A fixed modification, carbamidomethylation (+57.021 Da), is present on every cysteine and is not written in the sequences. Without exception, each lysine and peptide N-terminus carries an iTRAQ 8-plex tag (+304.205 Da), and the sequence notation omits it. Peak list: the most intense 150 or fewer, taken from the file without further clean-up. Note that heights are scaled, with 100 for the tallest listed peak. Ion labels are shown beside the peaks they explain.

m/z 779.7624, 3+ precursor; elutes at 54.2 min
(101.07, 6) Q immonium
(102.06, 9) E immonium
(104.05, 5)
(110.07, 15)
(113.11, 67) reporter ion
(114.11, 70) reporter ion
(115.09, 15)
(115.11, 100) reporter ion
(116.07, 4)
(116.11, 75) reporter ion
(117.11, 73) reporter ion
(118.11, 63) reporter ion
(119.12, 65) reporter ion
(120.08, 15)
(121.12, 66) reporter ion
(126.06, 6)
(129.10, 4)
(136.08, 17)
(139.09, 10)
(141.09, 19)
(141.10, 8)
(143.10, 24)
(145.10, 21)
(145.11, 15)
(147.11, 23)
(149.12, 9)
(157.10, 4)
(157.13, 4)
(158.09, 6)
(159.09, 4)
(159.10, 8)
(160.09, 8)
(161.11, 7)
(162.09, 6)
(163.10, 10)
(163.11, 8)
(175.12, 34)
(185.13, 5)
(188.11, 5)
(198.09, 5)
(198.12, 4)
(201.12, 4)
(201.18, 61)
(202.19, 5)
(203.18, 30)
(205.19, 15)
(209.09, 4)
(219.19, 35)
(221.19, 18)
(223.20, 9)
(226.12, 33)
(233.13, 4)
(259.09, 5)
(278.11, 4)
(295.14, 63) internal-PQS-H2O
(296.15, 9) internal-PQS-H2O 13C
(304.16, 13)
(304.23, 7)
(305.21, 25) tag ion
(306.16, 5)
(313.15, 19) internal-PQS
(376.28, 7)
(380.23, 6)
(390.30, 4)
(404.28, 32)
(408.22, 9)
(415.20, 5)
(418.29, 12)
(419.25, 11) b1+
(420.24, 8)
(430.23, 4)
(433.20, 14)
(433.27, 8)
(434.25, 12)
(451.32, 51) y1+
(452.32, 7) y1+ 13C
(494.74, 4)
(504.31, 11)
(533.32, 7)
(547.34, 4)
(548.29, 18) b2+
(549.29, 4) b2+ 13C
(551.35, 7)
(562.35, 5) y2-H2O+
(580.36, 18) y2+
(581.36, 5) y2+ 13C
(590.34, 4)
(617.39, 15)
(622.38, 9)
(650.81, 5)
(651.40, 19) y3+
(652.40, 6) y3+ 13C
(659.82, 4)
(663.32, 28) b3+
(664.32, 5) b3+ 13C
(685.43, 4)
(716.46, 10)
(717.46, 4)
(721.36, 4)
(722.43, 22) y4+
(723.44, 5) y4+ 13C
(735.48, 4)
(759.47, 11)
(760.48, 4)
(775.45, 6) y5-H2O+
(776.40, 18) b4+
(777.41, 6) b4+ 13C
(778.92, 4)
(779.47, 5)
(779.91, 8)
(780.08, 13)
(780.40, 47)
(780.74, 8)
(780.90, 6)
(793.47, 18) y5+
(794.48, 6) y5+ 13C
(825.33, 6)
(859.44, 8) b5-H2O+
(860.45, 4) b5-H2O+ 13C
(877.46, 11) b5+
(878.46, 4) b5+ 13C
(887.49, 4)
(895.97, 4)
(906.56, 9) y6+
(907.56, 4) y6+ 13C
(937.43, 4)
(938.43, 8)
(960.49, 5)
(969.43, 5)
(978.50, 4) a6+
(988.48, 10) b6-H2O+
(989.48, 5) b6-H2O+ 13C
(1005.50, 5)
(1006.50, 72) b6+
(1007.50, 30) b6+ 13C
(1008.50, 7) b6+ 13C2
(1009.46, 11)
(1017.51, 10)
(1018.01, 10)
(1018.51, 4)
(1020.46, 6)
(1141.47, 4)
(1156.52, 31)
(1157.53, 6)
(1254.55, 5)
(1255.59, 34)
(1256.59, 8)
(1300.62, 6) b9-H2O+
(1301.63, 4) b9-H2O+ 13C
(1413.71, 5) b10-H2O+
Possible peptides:
#1 NEDITEPQSILAAAEK, probability 99%
Chemical formula: C87[13C]14H169N25[15N]2O35; Precursor error: -1.3 ppm; Explained intensity: 52%; Bond coverage: 12 of 15; Species: Homo sapiens; Residues the ladder does not order: P7-I10

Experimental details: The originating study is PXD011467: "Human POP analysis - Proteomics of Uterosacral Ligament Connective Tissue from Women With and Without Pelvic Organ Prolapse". organism=Homo sapiens. Recorded for this sample: material: uterosacral ligament connective tissue. Peptides were produced with trypsin as the protease. Acquisition instrument: Q Exactive.